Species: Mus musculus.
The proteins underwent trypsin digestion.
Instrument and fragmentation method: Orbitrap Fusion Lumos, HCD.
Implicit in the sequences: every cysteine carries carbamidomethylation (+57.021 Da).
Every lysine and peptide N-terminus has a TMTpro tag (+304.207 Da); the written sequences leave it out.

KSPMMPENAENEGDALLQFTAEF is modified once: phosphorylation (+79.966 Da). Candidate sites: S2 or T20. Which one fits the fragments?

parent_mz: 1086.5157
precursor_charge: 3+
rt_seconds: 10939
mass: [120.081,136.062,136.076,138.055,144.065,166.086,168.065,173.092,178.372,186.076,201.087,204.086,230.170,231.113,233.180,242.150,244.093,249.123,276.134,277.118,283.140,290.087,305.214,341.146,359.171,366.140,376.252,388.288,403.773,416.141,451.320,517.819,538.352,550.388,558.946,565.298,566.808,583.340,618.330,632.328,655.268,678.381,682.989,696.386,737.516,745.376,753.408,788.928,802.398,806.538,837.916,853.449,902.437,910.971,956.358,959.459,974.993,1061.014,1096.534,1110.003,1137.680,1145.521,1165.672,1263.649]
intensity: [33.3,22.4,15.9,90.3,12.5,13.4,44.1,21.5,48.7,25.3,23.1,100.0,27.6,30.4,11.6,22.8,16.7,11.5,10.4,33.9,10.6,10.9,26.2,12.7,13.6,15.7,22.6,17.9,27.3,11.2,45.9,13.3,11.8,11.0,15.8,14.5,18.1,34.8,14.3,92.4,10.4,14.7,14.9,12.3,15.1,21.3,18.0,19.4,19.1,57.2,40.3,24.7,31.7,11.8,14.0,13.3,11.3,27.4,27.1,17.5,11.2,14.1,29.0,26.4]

Localized to S2: KS(ph)PMMPENAENEGDALLQFTAEF. Supporting ion data: b5(2+) at 632.328, b9(2+) at 837.916 and b10(2+) at 902.437. Fit: S2, not T20.

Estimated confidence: 0.99
What each peak is: y1 166.086, b1 737.516, b4(2+) 566.808, b5 1263.649, b5(2+) 632.328, b7(2+) 745.376, b8(2+) 802.398, b9(2+) 837.916, b10(2+) 902.437, b11(2+) 959.459, b14(2+) 1110.003, b15(2+) 1145.521, y2-H2O 277.118, b2-H3PO4 806.538, b2-H3PO4(2+) 403.773, b4-H3PO4(2+) 517.819, b5-H3PO4 1165.672, b5-H3PO4(2+) 583.340, b7-H3PO4(2+) 696.386, b8-H3PO4(2+) 753.408, b9-H3PO4(2+) 788.928, b10-H3PO4(2+) 853.449, b12-H3PO4(2+) 974.993, b14-H3PO4(2+) 1061.014, b15-H3PO4(2+) 1096.534, internal TA 173.092, internal AE 201.087, internal FT-H2O 231.113, internal LQ 242.150, internal EN 244.093, internal FT 249.123, internal QF 276.134, internal PEN 341.146, internal NEGD 416.141, internal PENAEN 655.268, imm(F) 120.081, tag ion 305.214